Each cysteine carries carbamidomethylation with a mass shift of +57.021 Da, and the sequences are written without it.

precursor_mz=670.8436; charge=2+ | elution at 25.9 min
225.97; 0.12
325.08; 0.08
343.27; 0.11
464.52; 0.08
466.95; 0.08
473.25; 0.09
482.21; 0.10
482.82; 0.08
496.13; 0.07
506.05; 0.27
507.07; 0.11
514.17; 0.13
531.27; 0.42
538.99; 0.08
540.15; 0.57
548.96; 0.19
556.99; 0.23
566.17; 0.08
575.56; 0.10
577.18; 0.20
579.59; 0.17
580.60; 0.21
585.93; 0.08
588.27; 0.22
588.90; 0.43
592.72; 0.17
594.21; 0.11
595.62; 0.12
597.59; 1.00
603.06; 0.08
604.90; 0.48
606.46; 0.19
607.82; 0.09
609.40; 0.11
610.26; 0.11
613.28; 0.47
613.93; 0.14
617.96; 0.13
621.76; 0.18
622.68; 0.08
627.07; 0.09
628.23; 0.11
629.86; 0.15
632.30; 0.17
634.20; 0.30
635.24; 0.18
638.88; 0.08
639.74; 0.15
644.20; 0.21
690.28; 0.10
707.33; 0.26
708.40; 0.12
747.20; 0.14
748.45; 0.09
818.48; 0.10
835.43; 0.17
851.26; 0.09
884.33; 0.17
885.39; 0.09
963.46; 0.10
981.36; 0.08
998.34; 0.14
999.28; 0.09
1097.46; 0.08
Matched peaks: 225.97: b2-H2O, 325.08: b3-H2O, 506.05: y4, 507.07: y4+i, 540.15: y9-H2O²⁺ or b9²⁺, 566.17: a5, 577.18: b5-NH3, 594.21: b5, 597.59: b10²⁺, 613.28: y10²⁺, 634.20: y5, 690.28: b6-NH3, 707.33: b6, 708.40: b6+i, 747.20: y6, 835.43: b7, 884.33: y7, 885.39: y7+i, 963.46: b8, 981.36: y8-NH3, 998.34: y8, 999.28: y8+i, 1097.46: y9
Call: DKVNHLKKDDE
ID confidence: high
Next best: none
Error: -0.4 ppm
Matched intensity: 44%
Organism: Schizosaccharomyces pombe
Neutral mass: 1339.673 Da
Residues whose order the peaks leave open: none

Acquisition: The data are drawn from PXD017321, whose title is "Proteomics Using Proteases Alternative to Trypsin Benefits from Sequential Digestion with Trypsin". Taxon: Schizosaccharomyces pombe OY26. Recorded for this sample: strain: oy26; material: whole cell lysate; extract: in-gel digest with AspN. The proteins were cleaved with Asp-N. Instrument: LTQ Orbitrap Elite (fragmentation by CID). Fragments were measured at unit resolution, so match them within 0.5 m/z.